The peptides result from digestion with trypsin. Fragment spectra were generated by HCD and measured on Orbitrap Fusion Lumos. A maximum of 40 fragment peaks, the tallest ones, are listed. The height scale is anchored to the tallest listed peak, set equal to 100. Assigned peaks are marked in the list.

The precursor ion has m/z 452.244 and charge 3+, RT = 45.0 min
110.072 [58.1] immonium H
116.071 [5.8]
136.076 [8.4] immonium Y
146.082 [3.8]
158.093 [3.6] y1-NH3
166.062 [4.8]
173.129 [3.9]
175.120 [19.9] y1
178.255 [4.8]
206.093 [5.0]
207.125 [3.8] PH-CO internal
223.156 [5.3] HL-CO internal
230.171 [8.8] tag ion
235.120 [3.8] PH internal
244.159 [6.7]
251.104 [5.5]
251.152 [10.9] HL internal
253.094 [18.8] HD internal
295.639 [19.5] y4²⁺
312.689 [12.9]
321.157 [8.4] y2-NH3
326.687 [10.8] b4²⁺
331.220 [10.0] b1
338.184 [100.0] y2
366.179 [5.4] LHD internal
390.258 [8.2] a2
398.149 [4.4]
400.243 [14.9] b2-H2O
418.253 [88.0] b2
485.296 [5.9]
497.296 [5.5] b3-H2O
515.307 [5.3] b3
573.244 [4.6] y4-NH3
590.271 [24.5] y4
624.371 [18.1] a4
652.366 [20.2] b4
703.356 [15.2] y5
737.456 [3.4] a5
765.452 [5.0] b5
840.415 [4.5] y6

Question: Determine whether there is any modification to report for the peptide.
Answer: Yes. Mods: a TMT 6/10/11-plex tag on the N-terminus.

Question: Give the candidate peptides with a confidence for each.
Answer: (+229.16)-TSPHLHDYR, 0.99

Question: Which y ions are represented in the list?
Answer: y1, y2, y4, y5 and y6.